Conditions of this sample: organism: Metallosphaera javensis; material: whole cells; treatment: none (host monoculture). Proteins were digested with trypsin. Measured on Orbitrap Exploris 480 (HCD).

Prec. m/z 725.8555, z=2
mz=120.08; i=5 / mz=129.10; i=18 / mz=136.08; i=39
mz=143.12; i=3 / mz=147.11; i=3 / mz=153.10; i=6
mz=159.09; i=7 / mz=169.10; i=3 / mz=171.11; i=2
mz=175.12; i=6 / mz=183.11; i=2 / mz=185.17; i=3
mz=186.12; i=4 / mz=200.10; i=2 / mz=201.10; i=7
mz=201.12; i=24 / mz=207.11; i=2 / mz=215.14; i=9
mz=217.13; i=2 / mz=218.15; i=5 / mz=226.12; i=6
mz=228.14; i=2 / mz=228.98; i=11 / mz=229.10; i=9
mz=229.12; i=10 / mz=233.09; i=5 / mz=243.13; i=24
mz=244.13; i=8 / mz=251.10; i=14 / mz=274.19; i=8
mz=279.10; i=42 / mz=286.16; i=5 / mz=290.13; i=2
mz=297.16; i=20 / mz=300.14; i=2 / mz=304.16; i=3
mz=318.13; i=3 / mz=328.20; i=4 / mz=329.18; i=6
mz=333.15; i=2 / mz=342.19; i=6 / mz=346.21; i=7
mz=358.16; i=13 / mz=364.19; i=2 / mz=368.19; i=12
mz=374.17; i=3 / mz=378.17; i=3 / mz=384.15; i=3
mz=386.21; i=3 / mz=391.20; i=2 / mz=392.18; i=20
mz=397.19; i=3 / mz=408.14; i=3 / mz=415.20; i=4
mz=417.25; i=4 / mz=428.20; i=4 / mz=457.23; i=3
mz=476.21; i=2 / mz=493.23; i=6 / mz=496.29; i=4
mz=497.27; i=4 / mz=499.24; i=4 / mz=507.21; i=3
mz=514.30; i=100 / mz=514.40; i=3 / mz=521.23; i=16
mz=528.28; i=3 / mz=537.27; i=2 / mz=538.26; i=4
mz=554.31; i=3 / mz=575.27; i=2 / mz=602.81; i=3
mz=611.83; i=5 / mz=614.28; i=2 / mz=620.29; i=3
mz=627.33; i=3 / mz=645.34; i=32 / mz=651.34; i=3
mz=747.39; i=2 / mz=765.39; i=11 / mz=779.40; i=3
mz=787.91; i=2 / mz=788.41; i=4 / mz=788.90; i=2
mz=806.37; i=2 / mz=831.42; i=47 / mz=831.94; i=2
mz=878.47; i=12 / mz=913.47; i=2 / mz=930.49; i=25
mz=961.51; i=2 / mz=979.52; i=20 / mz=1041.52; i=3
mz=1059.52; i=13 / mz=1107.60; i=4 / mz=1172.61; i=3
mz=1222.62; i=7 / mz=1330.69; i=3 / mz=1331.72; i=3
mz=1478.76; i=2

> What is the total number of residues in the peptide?
Peptide length = 12 residues.

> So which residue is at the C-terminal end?
That is lysine (K).

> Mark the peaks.
mz,ion
129.10,y1-H2O
136.08,immonium Y
147.11,y1
159.09,immonium W
169.10,int(PA)
200.10,int(AQ)
201.10,int(MP-CO)
201.12,y2-NH3
215.14,int(LE-CO)
218.15,y2
229.10,int(MP)
229.12,int(DL)
243.13,int(LE)
251.10,a2
279.10,b2
286.16,int(VW)
290.13,int(WM-CO)
297.16,int(PAQ)
318.13,int(WM)
328.20,y3-H2O
329.18,y3-NH3
358.16,int(DLE)
368.19,int(PAQA)
374.17,b3-H2O
392.18,b3
397.19,int(EVW-H2O)
415.20,int(EVW)
417.25,y4
428.20,int(MPAQ)
457.23,y8-NH3++
493.23,a4
497.27,y5-NH3
514.30,y5
521.23,b4
528.28,int(LEVW)
620.29,b5
645.34,y6
806.37,b6
831.42,y7
930.49,y8
1041.52,y9-H2O
1059.52,y9
1172.61,y10

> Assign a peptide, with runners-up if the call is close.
{"YDLEVWMPAQAK": "99%"}

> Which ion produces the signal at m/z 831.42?
m/z 831.42 is identified as y7, representing the last 7 residues (WMPAQAK), charge 1+.

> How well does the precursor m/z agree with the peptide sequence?
From the calculated m/z, 725.8554, an error of +0.1 ppm follows.

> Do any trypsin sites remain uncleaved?
Zero missed sites.